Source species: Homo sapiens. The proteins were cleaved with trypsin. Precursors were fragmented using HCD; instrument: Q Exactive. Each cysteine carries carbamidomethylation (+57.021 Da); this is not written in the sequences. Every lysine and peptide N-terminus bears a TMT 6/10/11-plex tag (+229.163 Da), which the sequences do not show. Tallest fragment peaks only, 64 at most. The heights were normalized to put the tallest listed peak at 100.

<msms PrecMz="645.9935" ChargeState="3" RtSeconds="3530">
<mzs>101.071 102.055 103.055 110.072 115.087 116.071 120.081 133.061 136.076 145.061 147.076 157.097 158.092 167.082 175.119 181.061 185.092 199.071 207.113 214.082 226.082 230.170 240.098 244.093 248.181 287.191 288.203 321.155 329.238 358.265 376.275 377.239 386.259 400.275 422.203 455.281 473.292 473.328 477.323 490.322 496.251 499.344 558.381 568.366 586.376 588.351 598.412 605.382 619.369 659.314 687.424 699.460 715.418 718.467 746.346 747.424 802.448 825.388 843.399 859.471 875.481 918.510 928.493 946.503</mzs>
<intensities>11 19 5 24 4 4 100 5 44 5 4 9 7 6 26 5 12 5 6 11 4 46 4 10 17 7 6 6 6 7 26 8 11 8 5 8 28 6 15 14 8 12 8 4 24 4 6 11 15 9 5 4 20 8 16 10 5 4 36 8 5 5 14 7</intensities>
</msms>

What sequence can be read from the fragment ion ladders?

The precursor ion (m/z 645.9935, charge 3+) has a neutral mass of 1934.959 Da.

The y-ion series, read from the C-terminus, with a start of 19.018 (water plus a proton):
y1 175.119: +156.101 = R
y 496.251: +321.132 = unidentified residues
y 659.314: +163.063 = Y
y 746.346: +87.032 = S
y 843.399: +97.053 = P
Remaining mass between the last y ion and MH+: 1092.57 = unidentified residues

With a proton (1.007) as the starting point, the b ladder from the N-terminus reads:
b1 287.191: +286.184 = G with the terminal +229.16
b2 386.259: +99.068 = V
b3 473.292: +87.033 = S
b4 586.376: +113.084 = L/I
b5 715.418: +129.042 = E
b6 802.448: +87.030 = S
b7 859.471: +57.023 = G
b8 946.503: +87.032 = S

Given the precursor mass, the b ion at 946.503 and the y ion at 843.399 break bonds that are 147.07 apart: F

So far the sequence reads GVSLESGSFPSY[gap 321.132]R, with masses in place of the unread parts. Each L may be isoleucine.

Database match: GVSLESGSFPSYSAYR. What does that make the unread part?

- SAY: calculated 321.132, observed 321.132
The peptide's calculated mass is 1934.958 Da.

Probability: 99%
Matched peaks: 120.081 [immonium F], 230.170 [tag ion], 136.076 [immonium Y], 843.399 [y7], 473.292 [b3], 175.119 [y1], 586.376 [b4], 715.418 [b5], 102.055 [immonium E], 746.346 [y6], 928.493 [b8-H2O], 185.092 [internal PS], 386.259 [b2], 157.097 [internal PS-CO], 659.314 [y5], 558.381 [a4], 455.281 [b3-H2O], 496.251 [y4], 859.471 [b7], 358.265 [a2], 158.092 [y1-NH3], 287.191 [b1], 946.503 [b8], 167.082 [internal PS-H2O], 321.155 [y2-NH3], 802.448 [b6], 687.424 [a5], 918.510 [a8], 145.061 [internal SG], 422.203 [y7++], 568.366 [b4-H2O], 825.388 [y15++]